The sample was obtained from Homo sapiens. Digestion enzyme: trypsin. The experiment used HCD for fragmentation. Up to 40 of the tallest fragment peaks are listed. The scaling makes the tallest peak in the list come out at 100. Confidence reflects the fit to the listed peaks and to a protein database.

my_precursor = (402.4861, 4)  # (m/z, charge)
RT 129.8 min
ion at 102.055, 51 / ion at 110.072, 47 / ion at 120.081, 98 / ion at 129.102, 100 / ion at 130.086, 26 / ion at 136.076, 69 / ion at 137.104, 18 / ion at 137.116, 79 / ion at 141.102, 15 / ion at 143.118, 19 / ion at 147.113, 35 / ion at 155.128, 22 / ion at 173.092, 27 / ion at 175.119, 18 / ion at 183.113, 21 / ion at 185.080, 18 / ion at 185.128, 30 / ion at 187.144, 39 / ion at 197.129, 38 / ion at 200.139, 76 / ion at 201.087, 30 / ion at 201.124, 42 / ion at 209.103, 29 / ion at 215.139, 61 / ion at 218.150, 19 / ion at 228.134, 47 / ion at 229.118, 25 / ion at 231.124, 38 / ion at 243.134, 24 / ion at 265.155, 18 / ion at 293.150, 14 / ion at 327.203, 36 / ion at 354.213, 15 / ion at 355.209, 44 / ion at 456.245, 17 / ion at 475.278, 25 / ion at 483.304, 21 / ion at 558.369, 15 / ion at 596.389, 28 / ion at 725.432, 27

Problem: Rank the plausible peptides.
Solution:
- NLVELAELELKHAK (0.99)

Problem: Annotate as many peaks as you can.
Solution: 102.06 -> imm E; 110.07 -> imm H; 129.10 -> y(1)-H2O; 130.09 -> y(1)-NH3; 147.11 -> y(1); 200.14 -> a(2); 201.12 -> y(2)-NH3; 218.15 -> y(2); 228.13 -> b(2); 327.20 -> b(3); 354.21 -> y(6)-H2O 2+; 355.21 -> y(3); 456.25 -> b(4); 475.28 -> y(8)-H2O 2+; 483.30 -> y(4); 596.39 -> y(5); 725.43 -> y(6)

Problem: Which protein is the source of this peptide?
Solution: Sorting nexin-6 (SNX6, Q9UNH7), residues 376 to 389.

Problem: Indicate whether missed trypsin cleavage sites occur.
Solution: The chain stayed uncut after K11, which makes 1.

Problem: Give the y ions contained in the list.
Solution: y1, y2, y3, y4, y5 and y6.

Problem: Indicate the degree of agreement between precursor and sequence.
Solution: That is an error of +3.9 ppm, since the calculated m/z is 402.4845.